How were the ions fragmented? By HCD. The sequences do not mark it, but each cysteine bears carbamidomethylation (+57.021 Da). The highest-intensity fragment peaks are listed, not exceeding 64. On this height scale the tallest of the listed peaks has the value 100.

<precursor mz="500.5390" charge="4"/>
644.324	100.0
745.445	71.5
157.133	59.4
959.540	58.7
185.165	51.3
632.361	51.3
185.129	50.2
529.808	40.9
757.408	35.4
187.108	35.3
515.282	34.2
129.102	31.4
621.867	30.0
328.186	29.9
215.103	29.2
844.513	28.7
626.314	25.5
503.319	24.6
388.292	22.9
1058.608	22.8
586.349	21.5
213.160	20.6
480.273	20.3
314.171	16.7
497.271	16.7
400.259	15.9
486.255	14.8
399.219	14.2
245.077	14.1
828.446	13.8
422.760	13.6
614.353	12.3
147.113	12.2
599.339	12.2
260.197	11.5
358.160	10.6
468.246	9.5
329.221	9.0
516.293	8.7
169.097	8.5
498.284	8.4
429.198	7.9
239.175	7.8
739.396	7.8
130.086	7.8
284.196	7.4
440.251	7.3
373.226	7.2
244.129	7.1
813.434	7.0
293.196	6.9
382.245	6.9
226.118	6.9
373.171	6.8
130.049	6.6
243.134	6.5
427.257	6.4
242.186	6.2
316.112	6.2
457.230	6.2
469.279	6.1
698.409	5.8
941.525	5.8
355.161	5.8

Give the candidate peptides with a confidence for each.
KSLADELALVDVLEDKLK (0.99)

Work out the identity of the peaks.
129.10 (y1-18), 130.09 (y1-17), 147.11 (y1), 157.13 (LA-28 internal), 185.13 (LA internal), 185.17 (LV-28 internal), 187.11 (VD-28 internal), 213.16 (LV internal), 215.10 (VD internal), 242.19 (y2-18), 243.13 (EL internal), 244.13 (DK internal), 245.08 (DE internal), 260.20 (y2), 284.20 (ALV internal), 314.17 (ELA internal), 316.11 (ADE internal), 328.19 (LVD internal), 329.22 (b3), 355.16 (EDK-18 internal), 358.16 (DEL internal), 373.17 (EDK internal), 373.23 (y6(2+)), 382.25 (b4-18), 388.29 (y3), 400.26 (b4), 422.76 (y7(2+)), 427.26 (ELAL internal), 429.20 (LADE internal), 457.23 (DVLE internal), 480.27 (y8(2+)), 486.26 (LEDK internal), 497.27 (b5-18), 503.32 (y4), 515.28 (b5), 529.81 (y9(2+)), 586.35 (y10(2+)), 614.35 (y5-18), 621.87 (y11(2+)), 626.31 (b6-18), 632.36 (y5), 644.32 (b6), 739.40 (b7-18), 745.45 (y6), 757.41 (b7), 828.45 (b8), 844.51 (y7), 941.53 (b9), 959.54 (y8), 1058.61 (y9)

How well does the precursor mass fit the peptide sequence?
The computed m/z is 500.5385; the error is therefore +1.0 ppm.

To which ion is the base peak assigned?
The peak at m/z 644.324 comes from b6, that is, the first 6 residues (KSLADE), charge 1+.

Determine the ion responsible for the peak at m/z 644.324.
For m/z 644.324, the assignment is b6: the first 6 residues (KSLADE), charge 1+.